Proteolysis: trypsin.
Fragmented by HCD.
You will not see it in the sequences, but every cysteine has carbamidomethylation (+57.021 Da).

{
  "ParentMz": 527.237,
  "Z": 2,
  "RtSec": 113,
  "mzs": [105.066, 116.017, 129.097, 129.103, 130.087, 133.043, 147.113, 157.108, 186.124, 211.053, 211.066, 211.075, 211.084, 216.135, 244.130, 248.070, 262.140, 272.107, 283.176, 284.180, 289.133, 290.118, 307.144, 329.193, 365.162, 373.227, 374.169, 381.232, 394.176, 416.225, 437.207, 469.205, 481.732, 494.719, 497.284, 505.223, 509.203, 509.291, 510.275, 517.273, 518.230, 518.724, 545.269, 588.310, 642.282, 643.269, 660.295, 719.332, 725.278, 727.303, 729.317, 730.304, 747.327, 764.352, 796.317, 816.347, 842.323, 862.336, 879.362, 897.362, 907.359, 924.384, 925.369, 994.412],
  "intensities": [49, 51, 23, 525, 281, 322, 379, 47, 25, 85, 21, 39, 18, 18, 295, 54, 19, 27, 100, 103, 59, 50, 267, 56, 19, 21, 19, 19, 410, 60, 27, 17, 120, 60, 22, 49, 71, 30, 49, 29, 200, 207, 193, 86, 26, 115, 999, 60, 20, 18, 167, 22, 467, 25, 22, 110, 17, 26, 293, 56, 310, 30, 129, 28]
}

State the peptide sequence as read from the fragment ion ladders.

Taking the precursor at m/z 527.237 with its charge of 2+, we get a neutral mass of 1052.459 Da.

The y-ion series, read from the C-terminus, with a start of 19.018 (water plus a proton):
y1 147.113: +128.095 = K
y2 307.144: +160.031 = C(+57.02)
y3 394.176: +87.032 = S
y4 509.203: +115.027 = D
y6 725.278: +216.075 = possibly D + T, or E + S
y7 796.317: +71.039 = A
y8 897.362: +101.045 = T
Delta mass, final y ion to intact peptide (MH+): 156.10 = R

Start at 1.007 (a proton) and follow the b series from the N-terminus:
b? 329.193: +328.186 = residues not identified by this step
b? 416.225: +87.032 = S
b? 545.269: +129.044 = E
b? 660.295: +115.026 = D
b? 747.327: +87.032 = S
b? 907.359: +160.032 = C(+57.02)
From the last b ion up to MH+ less water: 128.10 = K

Spectrum assigned to RTASEDSCK (calc. 1052.456 Da).

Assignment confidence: 99%
Fragment matches: 660.295 (b6); 129.103 (y1-H2O); 747.327 (b7); 394.176 (y3); 147.113 (y1); 133.043 (imm C(cam)); 907.359 (b8); 879.362 (a8); 130.087 (y1-NH3); 307.144 (y2); 518.724 (parent-NH3++); 518.230 (parent-H2O++); 545.269 (b5); 729.317 (b7-H2O); 643.269 (b6-NH3); 509.203 (y4); 416.225 (b4); 719.332 (a7); 289.133 (y2-H2O); 897.362 (y8); 329.193 (b3); 248.070 (int. SC); 290.118 (y2-NH3); 517.273 (a5); 642.282 (b6-H2O); 730.304 (b7-NH3); 796.317 (y7); 725.278 (y6); 374.169 (b7++); 365.162 (b7-H2O++)